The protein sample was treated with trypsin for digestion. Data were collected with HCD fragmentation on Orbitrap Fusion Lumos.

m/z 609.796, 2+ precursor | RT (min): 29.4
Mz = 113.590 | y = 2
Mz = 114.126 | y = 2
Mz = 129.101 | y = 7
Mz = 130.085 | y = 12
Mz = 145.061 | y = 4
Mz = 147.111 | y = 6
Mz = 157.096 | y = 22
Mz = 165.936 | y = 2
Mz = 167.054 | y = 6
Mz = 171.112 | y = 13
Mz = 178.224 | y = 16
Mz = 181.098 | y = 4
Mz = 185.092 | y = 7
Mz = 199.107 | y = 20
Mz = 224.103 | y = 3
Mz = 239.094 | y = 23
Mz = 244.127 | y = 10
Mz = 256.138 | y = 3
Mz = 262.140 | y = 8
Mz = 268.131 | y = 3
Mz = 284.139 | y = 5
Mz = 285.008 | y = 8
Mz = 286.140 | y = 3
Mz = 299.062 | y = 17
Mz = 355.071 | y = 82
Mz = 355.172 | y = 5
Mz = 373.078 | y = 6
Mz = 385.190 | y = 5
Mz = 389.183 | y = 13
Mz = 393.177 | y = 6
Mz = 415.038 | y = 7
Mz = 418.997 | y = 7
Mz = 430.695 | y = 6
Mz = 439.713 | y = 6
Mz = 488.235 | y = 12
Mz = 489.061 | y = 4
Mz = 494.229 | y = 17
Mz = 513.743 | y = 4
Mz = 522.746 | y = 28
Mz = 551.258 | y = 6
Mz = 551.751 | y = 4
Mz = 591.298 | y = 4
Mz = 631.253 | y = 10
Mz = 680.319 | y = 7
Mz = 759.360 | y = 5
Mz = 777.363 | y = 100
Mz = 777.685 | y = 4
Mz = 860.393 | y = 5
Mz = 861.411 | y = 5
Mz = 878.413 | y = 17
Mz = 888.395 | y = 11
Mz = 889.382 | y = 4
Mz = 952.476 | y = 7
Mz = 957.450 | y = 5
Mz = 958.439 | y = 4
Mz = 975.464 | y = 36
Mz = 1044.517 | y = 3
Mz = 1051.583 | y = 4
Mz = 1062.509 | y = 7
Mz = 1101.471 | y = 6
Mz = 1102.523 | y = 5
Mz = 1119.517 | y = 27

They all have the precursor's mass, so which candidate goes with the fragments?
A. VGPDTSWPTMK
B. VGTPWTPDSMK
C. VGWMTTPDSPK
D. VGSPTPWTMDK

It's D: VGSPTPWTMDK. Matched ions (b and y): 4 for A, 4 for B, 5 for C and 16 for D.

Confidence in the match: near certain
Annotation: y1 147.111; y2 262.140; y3 393.177; y4 494.229; y5 680.319; y6 777.363; y6 2+ 389.183; y7 878.413; y7 2+ 439.713; y8 975.464; y8 2+ 488.235; y9 1062.509; y10 1119.517; b2 157.096; b3 244.127; b9 957.450; y1-NH3 130.085; y6-H2O 759.360; y7-H2O 860.393; y7-H2O 2+ 430.695; y8-NH3 958.439; y9-H2O 2+ 522.746; y10-H2O 2+ 551.258; y10-NH3 2+ 551.751; a2 129.101; int. GS 145.061; int. PT-CO 171.112; int. PT-H2O 181.098; int. SP 185.092; int. PT 199.107; int. SPT-H2O 268.131; int. PW 284.139; int. SPT 286.140; int. TPW 385.190; int. PWTMD 631.253